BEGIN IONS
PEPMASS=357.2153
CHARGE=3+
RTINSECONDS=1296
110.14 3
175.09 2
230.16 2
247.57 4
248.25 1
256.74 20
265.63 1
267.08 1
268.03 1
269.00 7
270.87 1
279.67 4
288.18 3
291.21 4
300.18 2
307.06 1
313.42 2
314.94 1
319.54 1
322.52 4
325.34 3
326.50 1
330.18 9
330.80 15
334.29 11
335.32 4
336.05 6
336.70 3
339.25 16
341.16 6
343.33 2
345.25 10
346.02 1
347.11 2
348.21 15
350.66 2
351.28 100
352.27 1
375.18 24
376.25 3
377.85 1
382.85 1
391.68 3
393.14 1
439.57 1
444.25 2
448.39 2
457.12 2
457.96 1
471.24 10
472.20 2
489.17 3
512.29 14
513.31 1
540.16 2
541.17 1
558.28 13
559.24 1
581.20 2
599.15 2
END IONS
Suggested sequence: [+229.1629]-QLSHSLR
Match probability: 95%
Also possible: none close
Mods: a TMT 6/10/11-plex tag on the N-terminus
Molecular formula: C43[13C]4H81N14[15N]O13
Calculated mass: 1068.6243 Da
Precursor mass error: -0.2 ppm
Bonds covered: 5 of 6
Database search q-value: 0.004
Precursor neutral mass: 1068.624 Da
Order not fixed by the main ion series: Q1-L2
Labelled peaks:
mz,ion
175.09,y1
288.18,y2
375.18,y3
512.29,y4
256.74,y4^2
300.18,y5^2
471.24,b2
558.28,b3
348.21,b4^2
391.68,b5^2
339.25,b4-H2O^2
330.18,a1
351.28,parent-H2O^3
110.14,imm H
376.25,y3 M+1
472.20,b2 M+1
513.31,y4 M+1
559.24,b3 M+1

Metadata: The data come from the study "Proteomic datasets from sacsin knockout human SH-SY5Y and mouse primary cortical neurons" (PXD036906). Sample from Mus musculus. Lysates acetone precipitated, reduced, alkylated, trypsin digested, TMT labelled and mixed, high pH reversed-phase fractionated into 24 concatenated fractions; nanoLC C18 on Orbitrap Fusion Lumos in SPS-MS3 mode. Proteins were cut into peptides with trypsin. Acquired with CID fragmentation. MS2 resolution: low (0.5 m/z tolerance).